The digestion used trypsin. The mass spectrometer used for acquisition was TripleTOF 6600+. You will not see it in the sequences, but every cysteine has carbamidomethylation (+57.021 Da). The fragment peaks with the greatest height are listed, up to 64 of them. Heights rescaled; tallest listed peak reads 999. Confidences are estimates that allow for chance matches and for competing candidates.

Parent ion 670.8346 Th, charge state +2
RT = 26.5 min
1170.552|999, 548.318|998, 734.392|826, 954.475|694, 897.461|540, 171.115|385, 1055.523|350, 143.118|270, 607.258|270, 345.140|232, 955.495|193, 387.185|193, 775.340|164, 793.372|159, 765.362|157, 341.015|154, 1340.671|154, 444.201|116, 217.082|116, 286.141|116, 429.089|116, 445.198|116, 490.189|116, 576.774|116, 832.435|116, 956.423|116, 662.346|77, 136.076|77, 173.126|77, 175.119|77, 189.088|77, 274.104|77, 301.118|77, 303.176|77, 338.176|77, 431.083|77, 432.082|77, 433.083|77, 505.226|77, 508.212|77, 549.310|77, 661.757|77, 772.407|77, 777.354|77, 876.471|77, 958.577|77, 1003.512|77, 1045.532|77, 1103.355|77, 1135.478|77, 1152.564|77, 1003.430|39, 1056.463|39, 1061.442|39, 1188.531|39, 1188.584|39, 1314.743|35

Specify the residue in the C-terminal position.
Arginine, symbol R.

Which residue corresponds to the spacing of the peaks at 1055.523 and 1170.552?
Observed difference: 115.029. Matching residue: aspartate (D). Residue mass: 115.027.

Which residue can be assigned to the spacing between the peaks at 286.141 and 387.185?
The spacing comes out at 101.044. That corresponds to threonine (T), residue mass 101.048.

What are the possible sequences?
AVDTGYWPLYR
Match confidence: 99%

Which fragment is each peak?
{"y1": 175.119, "y2": 338.176, "y4": 548.318, "y5": 734.392, "y6": 897.461, "y7": 954.475, "y8": 1055.523, "y9": 1170.552, "b2": 171.115, "b3": 286.141, "b4": 387.185, "b5": 444.201, "b6": 607.258, "y9-H2O": 1152.564, "y9-H2O++": 576.774, "b7-H2O": 775.340, "a2": 143.118, "internal DT": 217.082, "internal TGYW": 508.212, "imm(Y)": 136.076}

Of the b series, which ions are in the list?
b2, b3, b4, b5 and b6.

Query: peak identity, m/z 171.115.
m/z 171.115, ion b2, the first 2 residues (AV), charge 1+.

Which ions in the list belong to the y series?
y1, y2, y4, y5, y6, y7, y8 and y9.

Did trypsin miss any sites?
Zero.